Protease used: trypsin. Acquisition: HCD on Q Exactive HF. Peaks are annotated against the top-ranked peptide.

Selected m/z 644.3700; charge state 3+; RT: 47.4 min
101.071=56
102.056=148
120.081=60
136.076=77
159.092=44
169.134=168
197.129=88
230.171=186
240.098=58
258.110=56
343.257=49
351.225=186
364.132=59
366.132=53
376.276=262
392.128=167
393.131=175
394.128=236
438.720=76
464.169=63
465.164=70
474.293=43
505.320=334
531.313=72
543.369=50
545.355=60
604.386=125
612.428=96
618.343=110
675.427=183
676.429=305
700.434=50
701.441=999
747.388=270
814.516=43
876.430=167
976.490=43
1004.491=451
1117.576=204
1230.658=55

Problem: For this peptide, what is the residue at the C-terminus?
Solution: Residue: lysine (K).

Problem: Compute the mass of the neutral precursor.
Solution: 1930.088 Da = 3 × (m/z − 1.00728).

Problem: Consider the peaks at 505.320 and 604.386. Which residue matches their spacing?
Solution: The residue mass of valine (V) is 99.068, which matches the gap of 99.066.

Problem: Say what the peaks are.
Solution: 101.071 Imm-Q | 102.056 Imm-E | 120.081 Imm-F | 169.134 internal-PV-CO | 197.129 internal-PV | 230.171 intact tag | 240.098 internal-EQ-H2O | 258.110 internal-EQ | 351.225 y4^2+ | 376.276 y1 | 474.293 b2 | 505.320 y2 | 531.313 b3 | 604.386 y3 | 618.343 b4 | 701.441 y4 | 747.388 b5 | 814.516 y5 | 876.430 b6 | 976.490 a7 | 1004.491 b7 | 1117.576 b8 | 1230.658 b9

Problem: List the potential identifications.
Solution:
#1 [TMT6plex]-PFGSEEQLLPVEK[TMT6plex] - very strong, 99%

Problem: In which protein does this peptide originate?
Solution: U5 small nuclear ribonucleoprotein 200 kDa helicase (Snrnp200, F1LNJ2), residues 454 to 466; the same sequence is also encoded elsewhere (other genes: 1).

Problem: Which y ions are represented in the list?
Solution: y1, y2, y3, y4 and y5.

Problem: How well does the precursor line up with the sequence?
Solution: Calculated m/z 644.3679 implies an error of +3.3 ppm.

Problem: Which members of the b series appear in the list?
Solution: b2, b3, b4, b5, b6, b7, b8 and b9.